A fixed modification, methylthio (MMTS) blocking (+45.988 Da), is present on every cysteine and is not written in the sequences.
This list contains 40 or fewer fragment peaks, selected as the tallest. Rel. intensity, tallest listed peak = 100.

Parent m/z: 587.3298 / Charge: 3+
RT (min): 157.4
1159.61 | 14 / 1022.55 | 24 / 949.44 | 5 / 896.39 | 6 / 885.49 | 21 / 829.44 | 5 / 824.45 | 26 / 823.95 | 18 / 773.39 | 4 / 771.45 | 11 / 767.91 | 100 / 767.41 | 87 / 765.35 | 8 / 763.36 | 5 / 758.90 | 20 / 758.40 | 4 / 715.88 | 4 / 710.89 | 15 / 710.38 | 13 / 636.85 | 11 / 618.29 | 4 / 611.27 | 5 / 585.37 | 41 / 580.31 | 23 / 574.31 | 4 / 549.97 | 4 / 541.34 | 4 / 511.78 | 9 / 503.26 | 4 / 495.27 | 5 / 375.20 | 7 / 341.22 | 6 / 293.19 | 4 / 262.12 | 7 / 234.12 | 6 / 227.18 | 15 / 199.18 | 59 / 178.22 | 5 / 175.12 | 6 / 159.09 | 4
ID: LINFIHHNWPSLLR (prob. 99%)
Modifications: none; Formula: C84H126N24O18; Calculated monoisotopic mass: 1758.9682 Da; Share of listed intensity explained: 89%; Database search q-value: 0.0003; Protein: DNA topoisomerase 2-alpha (Top2a, Q01320); Organism: Mus musculus; Measured neutral mass: 1758.968 Da; Order not fixed by the main ion series: P10-L13
Interpreted peaks:
- 159.09: immonium W
- 175.12: y(1)
- 199.18: a(2)
- 227.18: b(2)
- 234.12: int. NF-CO
- 262.12: int. NF
- 293.19: y(5)(2+)
- 341.22: b(3)
- 375.20: int. INF
- 495.27: b(8)(2+)
- 511.78: y(8)(2+)
- 580.31: y(9)(2+)
- 585.37: y(5)
- 636.85: y(10)(2+)
- 710.38: y(11)(2+)
- 710.89: y(11)(2+) iso1
- 758.40: y(12)-H2O(2+)
- 758.90: y(12)-NH3(2+)
- 767.41: y(12)(2+)
- 767.91: y(12)(2+) iso1
- 771.45: y(6)
- 823.95: y(13)(2+)
- 824.45: y(13)(2+) iso1
- 885.49: y(7)
- 1022.55: y(8)
- 1159.61: y(9)

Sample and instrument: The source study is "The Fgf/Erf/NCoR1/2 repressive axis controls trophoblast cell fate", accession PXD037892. The sample was prepared from Mus musculus. The proteins underwent trypsin digestion. Fragmentation mode: HCD.